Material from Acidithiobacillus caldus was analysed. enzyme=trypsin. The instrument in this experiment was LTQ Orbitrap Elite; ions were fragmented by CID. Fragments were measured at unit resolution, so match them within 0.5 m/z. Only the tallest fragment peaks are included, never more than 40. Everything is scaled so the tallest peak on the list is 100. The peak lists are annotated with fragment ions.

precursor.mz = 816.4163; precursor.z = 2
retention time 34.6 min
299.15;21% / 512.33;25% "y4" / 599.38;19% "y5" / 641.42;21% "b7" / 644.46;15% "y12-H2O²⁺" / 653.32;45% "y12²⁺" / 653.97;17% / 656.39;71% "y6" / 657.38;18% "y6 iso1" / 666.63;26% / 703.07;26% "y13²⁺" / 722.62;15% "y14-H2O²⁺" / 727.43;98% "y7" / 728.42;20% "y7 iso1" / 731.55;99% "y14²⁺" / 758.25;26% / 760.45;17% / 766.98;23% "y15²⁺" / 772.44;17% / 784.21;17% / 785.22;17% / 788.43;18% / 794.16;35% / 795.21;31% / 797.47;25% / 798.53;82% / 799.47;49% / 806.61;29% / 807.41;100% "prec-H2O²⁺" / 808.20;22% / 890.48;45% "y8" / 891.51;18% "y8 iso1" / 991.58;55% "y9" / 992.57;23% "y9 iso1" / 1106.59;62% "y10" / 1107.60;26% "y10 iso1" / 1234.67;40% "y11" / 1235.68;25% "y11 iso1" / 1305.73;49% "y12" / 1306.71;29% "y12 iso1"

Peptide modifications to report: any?
No, none.

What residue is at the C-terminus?
It is arginine (R).

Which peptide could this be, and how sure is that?
VAGVAQDTYAGSSLHR
Posterior probability: 99%

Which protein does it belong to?
Outer membrane protein beta-barrel domain-containing protein (BAE27_02330, A0A1E7YQJ9), residues 110 to 125.

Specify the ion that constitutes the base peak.
m/z 807.41 is identified as prec-H2O²⁺, representing the whole peptide after loss of water.